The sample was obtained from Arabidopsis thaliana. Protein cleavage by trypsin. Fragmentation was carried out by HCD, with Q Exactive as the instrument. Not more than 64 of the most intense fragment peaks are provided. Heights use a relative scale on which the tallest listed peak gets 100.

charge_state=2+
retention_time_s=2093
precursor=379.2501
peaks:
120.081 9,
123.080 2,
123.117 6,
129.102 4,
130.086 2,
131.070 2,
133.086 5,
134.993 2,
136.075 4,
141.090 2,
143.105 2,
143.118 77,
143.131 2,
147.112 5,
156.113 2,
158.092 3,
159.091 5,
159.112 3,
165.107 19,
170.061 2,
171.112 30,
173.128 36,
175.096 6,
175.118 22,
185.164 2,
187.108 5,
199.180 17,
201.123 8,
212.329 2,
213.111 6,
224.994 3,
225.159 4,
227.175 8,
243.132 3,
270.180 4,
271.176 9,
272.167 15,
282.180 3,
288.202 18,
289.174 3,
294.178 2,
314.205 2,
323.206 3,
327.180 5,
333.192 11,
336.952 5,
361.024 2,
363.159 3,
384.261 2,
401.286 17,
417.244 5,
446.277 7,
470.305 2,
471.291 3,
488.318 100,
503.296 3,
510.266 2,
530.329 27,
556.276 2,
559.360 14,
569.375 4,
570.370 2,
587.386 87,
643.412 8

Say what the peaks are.
y1 +R at 175.118, y2 +L at 288.202, y3 +L at 401.286, y4 +S at 488.318, y5 +V at 587.386, b2 +GL at 171.112, b3 +V at 270.180, y1-NH3 at 158.092, y2-NH3 at 271.176, y3-NH3 at 384.261, y4-H2O at 470.305, y4-NH3 at 471.291, y5-H2O at 569.375, a2 at 143.118, internal VS-CO at 159.112, internal SL-CO at 173.128, internal VS at 187.108, internal LL-CO at 199.180, internal SL at 201.123, internal LL at 227.175, internal SLL at 314.205

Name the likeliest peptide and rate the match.
GLVSLLR
Reliability: 0.95
Alternatives: none

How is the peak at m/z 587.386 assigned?
The peak at m/z 587.386 comes from y5, that is, the last 5 residues (VSLLR), charge 1+.

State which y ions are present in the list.
y1, y2, y3, y4 and y5.

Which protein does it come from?
GRR1-like protein 1 (GRH1, Q9ZR12), residues 222 to 228; it is shared, with other genes numbering 9.